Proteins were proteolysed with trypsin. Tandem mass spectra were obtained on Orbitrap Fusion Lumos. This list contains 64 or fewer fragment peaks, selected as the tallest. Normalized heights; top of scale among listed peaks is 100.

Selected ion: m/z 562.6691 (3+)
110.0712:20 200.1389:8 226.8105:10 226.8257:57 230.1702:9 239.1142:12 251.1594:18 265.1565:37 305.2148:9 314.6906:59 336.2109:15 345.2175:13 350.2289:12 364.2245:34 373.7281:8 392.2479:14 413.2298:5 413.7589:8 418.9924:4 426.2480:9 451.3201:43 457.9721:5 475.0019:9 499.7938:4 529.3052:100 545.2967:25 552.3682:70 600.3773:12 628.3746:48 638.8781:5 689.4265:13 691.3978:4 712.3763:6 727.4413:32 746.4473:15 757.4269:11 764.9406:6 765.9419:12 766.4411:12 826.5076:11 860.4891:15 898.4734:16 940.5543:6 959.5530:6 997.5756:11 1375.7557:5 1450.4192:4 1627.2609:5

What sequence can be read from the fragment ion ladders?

Since the precursor at m/z 562.6691 has charge 3+, its neutral mass is 1684.985 Da.

y series, reading in from the C-terminus, initial value water plus a proton (19.018):
y1 451.3201: +432.3023 = K(+304.21)
y2 552.3682: +101.0481 = T
y3 689.4265: +137.0583 = H
y4 746.4473: +57.0208 = G
y5 860.4891: +114.0418 = N
y6 959.5530: +99.0639 = V
Beyond the last y ion, up to the whole peptide (MH+): 726.44 = residues not identified by this step

b series, N-terminal end first, starting from the mass of a proton (1.007):
b1 392.2479: +391.2406 = S with the terminal +304.21
b2 529.3052: +137.0573 = H
b3 628.3746: +99.0694 = V
b4 727.4413: +99.0667 = V
b5 826.5076: +99.0663 = V
b6 940.5543: +114.0467 = N
b7 997.5756: +57.0213 = G
From the final b ion to the whole peptide (MH+ minus water): 670.41 = residues not identified by this step

The match is the peptide [+304.2071]-SHVVVNGHTK[+304.2071]. Its calculated mass is 1684.987 Da.

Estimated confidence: almost certain
Fragment assignments:
immonium H	110.0712
int. HT	239.1142
b2^2+	265.1565
intact tag	305.2148
b3^2+	314.6906
y3-H2O^2+	336.2109
y3^2+	345.2175
b4^2+	364.2245
y4^2+	373.7281
b1	392.2479
b5^2+	413.7589
y1	451.3201
b2	529.3052
y2	552.3682
a3	600.3773
b3	628.3746
y9-H2O^2+	638.8781
y3	689.4265
b4	727.4413
y4	746.4473
b5	826.5076
y5	860.4891
b6	940.5543
y6	959.5530
b7	997.5756